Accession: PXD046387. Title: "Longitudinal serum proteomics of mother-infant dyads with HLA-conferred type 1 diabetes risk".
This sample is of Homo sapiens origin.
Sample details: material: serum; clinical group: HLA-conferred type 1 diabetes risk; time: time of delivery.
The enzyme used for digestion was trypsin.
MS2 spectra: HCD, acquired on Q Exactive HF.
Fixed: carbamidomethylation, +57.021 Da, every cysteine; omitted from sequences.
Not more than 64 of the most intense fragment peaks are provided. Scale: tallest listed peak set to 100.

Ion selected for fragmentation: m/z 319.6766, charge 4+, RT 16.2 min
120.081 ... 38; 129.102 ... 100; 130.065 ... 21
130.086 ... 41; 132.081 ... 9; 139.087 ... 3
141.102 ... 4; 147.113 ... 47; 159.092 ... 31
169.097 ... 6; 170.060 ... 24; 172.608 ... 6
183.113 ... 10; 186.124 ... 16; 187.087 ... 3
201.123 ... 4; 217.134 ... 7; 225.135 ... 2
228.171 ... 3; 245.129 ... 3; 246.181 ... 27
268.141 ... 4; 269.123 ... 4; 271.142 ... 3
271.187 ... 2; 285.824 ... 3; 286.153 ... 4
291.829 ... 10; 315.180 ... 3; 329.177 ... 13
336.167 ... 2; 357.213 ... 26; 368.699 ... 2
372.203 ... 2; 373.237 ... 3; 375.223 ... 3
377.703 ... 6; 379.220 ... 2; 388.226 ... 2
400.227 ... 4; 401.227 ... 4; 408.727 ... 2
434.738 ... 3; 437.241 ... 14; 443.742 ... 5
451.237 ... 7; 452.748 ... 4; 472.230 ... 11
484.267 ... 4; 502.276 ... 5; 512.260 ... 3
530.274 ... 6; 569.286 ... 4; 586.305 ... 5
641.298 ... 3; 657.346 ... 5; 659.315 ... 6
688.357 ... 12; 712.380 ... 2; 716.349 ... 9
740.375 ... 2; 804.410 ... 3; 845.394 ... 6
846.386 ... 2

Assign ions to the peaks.
120.081 imm. F, 129.102 y1-H2O, 130.086 y1-NH3, 147.113 y1, 159.092 imm. W, 169.097 b2-NH3, 186.124 b2, 217.134 int. PF-CO, 228.171 y2-H2O, 245.129 int. PF, 246.181 y2, 268.141 int. ER-H2O, 286.153 int. ER, 315.180 int. KW, 329.177 b5++, 357.213 y3-H2O, 368.699 b6-H2O++, 372.203 b3, 375.223 y3, 377.703 b6++, 379.220 y6-H2O++, 388.226 y6++, 401.227 int. RPF, 443.742 y7-H2O++, 451.237 b7++, 452.748 y7++, 472.230 int. WER, 530.274 int. ERPF, 569.286 int. WERP, 657.346 b5

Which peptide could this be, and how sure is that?
GKWERPFEVK
Certainty: 0.99
Could also be: n/a

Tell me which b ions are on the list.
b2, b3, b5, b6 and b7.

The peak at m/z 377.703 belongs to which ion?
Ion: b6++. m/z: 377.703. Corresponds to the first 6 residues (GKWERP), charge 2+.

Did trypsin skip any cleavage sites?
Missed cleavage count: 1; located after K2.